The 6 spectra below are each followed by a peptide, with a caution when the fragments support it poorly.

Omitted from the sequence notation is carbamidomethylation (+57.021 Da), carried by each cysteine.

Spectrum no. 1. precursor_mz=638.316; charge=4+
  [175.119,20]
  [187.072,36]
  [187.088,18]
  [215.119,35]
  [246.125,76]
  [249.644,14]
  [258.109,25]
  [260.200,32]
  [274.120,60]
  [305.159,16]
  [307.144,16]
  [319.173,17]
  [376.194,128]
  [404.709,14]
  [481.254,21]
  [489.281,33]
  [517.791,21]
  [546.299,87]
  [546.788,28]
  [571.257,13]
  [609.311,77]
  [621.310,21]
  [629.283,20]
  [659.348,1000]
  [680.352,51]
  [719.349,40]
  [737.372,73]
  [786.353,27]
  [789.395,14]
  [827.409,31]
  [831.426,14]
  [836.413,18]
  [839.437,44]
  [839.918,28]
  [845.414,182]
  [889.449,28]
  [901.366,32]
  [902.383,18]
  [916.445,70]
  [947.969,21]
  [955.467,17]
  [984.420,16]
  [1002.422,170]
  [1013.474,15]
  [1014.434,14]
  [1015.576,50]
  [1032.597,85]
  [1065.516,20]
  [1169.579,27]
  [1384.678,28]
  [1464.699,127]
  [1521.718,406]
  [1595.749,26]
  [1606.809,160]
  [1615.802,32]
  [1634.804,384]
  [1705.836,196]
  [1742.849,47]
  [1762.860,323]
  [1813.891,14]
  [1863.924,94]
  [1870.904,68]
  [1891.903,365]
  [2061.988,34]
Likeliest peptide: RGPP(+15.99)GQAGAAGRP(+15.99)GSDGLAGEP(+15.99)GIGGSR
Certainty: likely
Runners-up: none
Observed mass: 2549.235 Da
Interpreted peaks: y1 = 175.119, internal-GE = 187.072, internal-P(+15.99)GS = 258.109, b6²⁺ = 305.159, y3 = 319.173, y4 = 376.194, b9²⁺ = 404.709, b5 = 481.254, y5 = 489.281, y6 = 546.299, b12²⁺ = 546.788, b6 = 609.311, y7 = 659.348, b7 = 680.352, b8 = 737.372, y9-H2O = 827.409, y18²⁺ = 836.413, y9 = 845.414, y10 = 916.445, b16 = 1464.699, b17 = 1521.718, a18 = 1606.809, b18 = 1634.804, b19 = 1705.836, y19 = 1742.849, b20 = 1762.860, y20 = 1813.891, y21 = 1870.904, b21 = 1891.903, b23 = 2061.988

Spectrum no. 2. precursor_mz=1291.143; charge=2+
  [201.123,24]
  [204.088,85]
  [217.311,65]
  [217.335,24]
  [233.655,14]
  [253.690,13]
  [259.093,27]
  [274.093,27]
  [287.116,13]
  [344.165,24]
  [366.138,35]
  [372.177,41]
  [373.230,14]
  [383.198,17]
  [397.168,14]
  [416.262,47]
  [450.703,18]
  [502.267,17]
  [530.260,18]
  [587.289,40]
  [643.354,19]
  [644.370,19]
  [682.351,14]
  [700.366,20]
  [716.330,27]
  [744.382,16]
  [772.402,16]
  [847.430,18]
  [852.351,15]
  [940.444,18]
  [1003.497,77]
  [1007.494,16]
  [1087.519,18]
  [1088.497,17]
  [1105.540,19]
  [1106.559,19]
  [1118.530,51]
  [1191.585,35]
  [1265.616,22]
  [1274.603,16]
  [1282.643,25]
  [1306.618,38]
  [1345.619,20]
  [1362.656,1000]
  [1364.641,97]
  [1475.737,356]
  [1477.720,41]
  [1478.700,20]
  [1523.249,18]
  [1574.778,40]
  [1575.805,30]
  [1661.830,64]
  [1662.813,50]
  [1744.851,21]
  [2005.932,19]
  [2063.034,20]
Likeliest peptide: EEIFGPVM(+15.99)SVLPFDTEEEVLQR at M+1
Certainty: very likely
Runners-up: none
Modifications: oxidation on M8
Calculated monoisotopic mass: 2579.2465 Da
Bond coverage: 12 of 21
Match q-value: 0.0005
Observed mass: 2580.271 Da (M+1 peak)
Residues whose order the peaks leave open: F4-V7, T15-E17, E18-V19, L20-R22
Interpreted peaks: b2 = 259.093, internal-PVM(+15.99) = 344.165, b3 = 372.177, y3 = 416.262, internal-PVM(+15.99)SV = 530.260, y5 = 644.370, b7 = 772.402, y8 = 1003.497, b10-H2O = 1087.519, b10 = 1105.540, y9 = 1118.530, y10 = 1265.616, y11-NH3 = 1345.619, y11 = 1362.656, y12 = 1475.737, y13 = 1574.778, y14 = 1661.830

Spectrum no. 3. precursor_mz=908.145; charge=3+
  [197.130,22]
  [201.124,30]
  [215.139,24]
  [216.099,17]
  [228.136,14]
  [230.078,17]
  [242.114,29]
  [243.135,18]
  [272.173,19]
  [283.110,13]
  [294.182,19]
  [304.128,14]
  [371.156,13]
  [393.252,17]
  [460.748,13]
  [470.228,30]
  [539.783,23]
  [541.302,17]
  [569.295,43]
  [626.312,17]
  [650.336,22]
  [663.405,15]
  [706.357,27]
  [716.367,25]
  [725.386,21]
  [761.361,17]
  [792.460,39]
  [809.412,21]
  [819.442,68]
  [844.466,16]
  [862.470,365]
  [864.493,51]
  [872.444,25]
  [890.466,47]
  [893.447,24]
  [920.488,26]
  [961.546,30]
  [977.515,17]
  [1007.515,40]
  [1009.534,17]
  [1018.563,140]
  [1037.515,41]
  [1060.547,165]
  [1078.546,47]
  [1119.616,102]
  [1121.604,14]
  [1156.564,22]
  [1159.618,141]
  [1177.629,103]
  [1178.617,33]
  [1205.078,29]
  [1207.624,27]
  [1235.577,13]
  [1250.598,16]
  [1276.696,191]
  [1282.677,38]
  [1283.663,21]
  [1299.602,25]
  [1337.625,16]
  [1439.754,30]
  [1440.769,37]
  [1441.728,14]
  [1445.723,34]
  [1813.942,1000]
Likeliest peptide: RTADVYITGTVVYYTGVPSGEVVFK at M+1
Certainty: near certain
Runners-up: none
Modifications: none
Calculated monoisotopic mass: 2720.4061 Da
Bond coverage: 14 of 24
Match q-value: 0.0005
Taxon: Danio rerio
Observed mass: 2721.413 Da (M+1 peak)
Residues whose order the peaks leave open: R1-Y6, P18-V22, F24-K25
Interpreted peaks: y3²⁺ = 197.130, internal-TV = 201.124, internal-IT = 215.139, internal-PSG = 242.114, y2 = 294.182, internal-PSGE = 371.156, y3 = 393.252, b8²⁺ = 460.748, internal-PSGEV = 470.228, b10²⁺ = 539.783, internal-PSGEVV = 569.295, b6 = 706.357, b7 = 819.442, y8-H2O = 844.466, y8 = 862.470, b16-NH3²⁺ = 872.444, b8 = 920.488, y9 = 961.546, b9 = 977.515, y10 = 1018.563, b10-H2O = 1060.547, y11 = 1119.616, b11-H2O = 1159.618, b11 = 1177.629, b12 = 1276.696, y12 = 1282.677, b13 = 1439.754, b13 iso1 = 1440.769

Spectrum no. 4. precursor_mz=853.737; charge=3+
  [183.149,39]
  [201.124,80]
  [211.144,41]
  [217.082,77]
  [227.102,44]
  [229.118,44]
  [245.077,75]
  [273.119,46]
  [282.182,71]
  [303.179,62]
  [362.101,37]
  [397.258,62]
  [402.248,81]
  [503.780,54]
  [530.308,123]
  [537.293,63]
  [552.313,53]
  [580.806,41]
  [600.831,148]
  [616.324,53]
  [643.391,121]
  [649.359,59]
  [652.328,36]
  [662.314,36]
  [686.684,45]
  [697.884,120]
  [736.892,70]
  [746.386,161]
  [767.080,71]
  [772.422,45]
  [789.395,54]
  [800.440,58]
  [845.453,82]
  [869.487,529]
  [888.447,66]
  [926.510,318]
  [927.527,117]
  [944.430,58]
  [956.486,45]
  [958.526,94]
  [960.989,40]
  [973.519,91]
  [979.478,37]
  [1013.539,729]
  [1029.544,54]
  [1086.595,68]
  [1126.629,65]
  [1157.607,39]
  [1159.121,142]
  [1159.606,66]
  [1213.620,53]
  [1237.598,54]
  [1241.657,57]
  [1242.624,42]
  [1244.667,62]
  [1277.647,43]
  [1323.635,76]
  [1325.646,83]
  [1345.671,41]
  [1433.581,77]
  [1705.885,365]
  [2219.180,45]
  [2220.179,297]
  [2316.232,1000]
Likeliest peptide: GTNLEDSNLGADMDISGPELQVQR
Certainty: likely
Runners-up: none
Observed mass: 2558.189 Da
Interpreted peaks: b3 = 273.119, y2 = 303.179, internal-DMD = 362.101, y3 = 402.248, y4 = 530.308, y5 = 643.391, y7 = 869.487, y8 = 926.510, b9 = 944.430, y9 = 1013.539, y10 = 1126.629, y11 = 1241.657, b14 = 1433.581

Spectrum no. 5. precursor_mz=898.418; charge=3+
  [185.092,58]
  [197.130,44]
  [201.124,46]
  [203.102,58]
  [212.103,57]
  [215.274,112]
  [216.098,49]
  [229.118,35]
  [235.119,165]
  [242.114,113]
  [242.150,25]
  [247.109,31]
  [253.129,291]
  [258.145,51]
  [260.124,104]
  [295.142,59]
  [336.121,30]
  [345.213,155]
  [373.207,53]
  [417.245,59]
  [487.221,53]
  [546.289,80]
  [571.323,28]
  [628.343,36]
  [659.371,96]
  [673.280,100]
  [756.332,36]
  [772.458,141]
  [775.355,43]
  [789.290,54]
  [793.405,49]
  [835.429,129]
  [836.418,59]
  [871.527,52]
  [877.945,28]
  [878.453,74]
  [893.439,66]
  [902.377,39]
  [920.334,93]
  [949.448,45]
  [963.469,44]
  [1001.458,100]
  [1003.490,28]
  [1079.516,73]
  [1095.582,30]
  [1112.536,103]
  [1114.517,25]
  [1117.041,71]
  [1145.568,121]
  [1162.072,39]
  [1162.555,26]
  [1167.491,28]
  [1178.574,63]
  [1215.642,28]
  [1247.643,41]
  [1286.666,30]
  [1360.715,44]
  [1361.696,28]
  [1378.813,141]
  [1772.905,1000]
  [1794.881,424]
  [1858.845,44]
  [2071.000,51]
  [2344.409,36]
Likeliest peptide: SQEDEEAMPPYEADTQVLIEAAQK at M+1
Certainty: very likely
Runners-up: none
Modifications: none
Calculated monoisotopic mass: 2691.2222 Da
Bond coverage: 9 of 23
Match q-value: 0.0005
Taxon: Danio rerio
Observed mass: 2692.232 Da (M+1 peak)
Residues whose order the peaks leave open: S1-Q2, E3-D4, E5-A7, P9-Q16, A21-K24
Interpreted peaks: b2 = 216.098, y2-NH3 = 258.145, y4 = 417.245, internal-PPYE = 487.221, y5 = 546.289, y6 = 659.371, internal-PPYEAD = 673.280, y7 = 772.458, b7 = 789.290, y8 = 871.527, y16-H2O²⁺ = 877.945, y16-NH3²⁺ = 878.453, b8 = 920.334, y20²⁺ = 1117.041, y16 = 1772.905

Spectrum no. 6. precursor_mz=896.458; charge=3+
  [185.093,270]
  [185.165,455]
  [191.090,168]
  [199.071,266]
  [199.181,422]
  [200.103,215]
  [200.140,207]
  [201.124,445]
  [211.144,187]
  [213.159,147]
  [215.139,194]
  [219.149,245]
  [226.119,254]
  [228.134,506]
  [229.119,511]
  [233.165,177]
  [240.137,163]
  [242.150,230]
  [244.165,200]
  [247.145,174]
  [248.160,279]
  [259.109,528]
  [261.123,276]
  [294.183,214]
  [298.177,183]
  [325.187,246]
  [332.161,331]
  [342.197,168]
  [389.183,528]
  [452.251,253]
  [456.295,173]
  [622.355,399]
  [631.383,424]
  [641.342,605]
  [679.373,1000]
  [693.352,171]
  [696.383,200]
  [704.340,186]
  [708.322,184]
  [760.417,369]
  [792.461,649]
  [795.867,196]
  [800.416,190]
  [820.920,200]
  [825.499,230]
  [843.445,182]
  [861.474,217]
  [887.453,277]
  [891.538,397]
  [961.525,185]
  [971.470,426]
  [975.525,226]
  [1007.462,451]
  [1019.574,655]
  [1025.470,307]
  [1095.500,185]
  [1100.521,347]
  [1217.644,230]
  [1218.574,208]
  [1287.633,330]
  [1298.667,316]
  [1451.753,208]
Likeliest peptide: VFSSEGTWICVSEALQVLGGLGFTK at M+2
Certainty: very likely
Runners-up: none
Modifications: only the fixed ones
Calculated monoisotopic mass: 2684.3520 Da
Bond coverage: 9 of 24
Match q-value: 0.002
Taxon: Danio rerio
Observed mass: 2686.352 Da (M+2 peak)
Residues whose order the peaks leave open: V1-F2, S3-T7, W8-L15, G20-L21, G22-F23, T24-K25
Interpreted peaks: a2 = 219.149, internal-LGG = 228.134, b2 = 247.145, y2 = 248.160, y4 = 452.251, y6 = 622.355, y7 = 679.373, b7 = 708.322, y8 = 792.461, y9 = 891.538, y10 = 1019.574

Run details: In terms of species, the sample is from Danio rerio. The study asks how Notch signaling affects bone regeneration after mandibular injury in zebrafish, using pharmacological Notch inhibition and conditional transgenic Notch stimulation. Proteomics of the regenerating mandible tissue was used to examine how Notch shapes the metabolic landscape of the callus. Proteins were cut into peptides with trypsin. Which instrument? Q Exactive HF. Fragments with a clear isotope pattern were recalculated as singly charged ions.